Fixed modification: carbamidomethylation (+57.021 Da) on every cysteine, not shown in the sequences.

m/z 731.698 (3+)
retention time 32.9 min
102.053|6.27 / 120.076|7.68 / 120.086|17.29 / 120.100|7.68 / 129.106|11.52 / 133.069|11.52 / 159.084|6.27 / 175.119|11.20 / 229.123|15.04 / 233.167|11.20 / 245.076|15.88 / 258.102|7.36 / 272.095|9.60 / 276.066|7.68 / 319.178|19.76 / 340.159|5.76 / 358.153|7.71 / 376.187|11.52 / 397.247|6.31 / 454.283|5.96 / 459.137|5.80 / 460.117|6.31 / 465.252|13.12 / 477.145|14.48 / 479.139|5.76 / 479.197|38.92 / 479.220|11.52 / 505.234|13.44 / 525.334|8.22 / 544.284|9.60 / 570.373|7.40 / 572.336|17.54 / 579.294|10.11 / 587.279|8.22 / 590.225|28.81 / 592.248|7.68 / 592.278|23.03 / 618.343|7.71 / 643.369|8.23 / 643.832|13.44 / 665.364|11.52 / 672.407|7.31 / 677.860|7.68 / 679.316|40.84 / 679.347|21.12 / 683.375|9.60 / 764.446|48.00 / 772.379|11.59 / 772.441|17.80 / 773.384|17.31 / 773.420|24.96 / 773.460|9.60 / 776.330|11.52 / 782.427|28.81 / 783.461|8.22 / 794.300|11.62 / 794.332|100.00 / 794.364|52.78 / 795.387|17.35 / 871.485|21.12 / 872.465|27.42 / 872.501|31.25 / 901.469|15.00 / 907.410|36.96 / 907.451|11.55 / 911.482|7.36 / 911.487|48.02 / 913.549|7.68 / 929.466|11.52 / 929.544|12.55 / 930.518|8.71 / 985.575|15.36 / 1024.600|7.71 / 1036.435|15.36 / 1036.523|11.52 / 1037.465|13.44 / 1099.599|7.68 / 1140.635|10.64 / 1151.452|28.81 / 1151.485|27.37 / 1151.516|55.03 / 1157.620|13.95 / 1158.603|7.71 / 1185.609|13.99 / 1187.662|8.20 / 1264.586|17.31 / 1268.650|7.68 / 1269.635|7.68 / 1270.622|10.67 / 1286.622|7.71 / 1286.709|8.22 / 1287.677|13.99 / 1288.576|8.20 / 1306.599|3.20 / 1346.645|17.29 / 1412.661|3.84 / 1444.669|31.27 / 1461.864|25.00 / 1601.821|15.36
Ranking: {"EQKPSIVFIDEIDSICGSR": 0.99}
Modified residues: only the fixed ones
Monoisotopic mass: 2192.0783 Da
Intensity explained: 35%
Observed mass: 2192.072 Da
Stretches of unproven order: E1-Q2, K3-I6, G17-S18
Labelled peaks:
ion	m/z
y7	794.332
b8-H2O	911.487
y6	679.316
y4	479.197
y8	907.410
b7	782.427
y10	1151.485
y5	592.278
y3	319.178
y11	1264.586
b14	1601.821
b10	1157.620
b11^2	643.832
b8^2	465.252
internal-FID	376.187
b6-H2O	665.364
y7-H2O	776.330
b16-NH3^2	929.466
y1	175.119
b6	683.375
b9-H2O	1024.600
b11-H2O	1268.650
b11-NH3	1269.635
b2	258.102
a1	102.053
y6^2	340.159

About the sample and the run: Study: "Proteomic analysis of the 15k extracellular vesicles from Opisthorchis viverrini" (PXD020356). organism=Opisthorchis viverrini. Conditions of this sample: material: extracellular vesicles pelleting at 15,000 g (microvesicles); extract: EV cargo (luminal) proteins. Enzyme used for proteolysis: trypsin. Measurements were performed with TripleTOF 6600 as the instrument.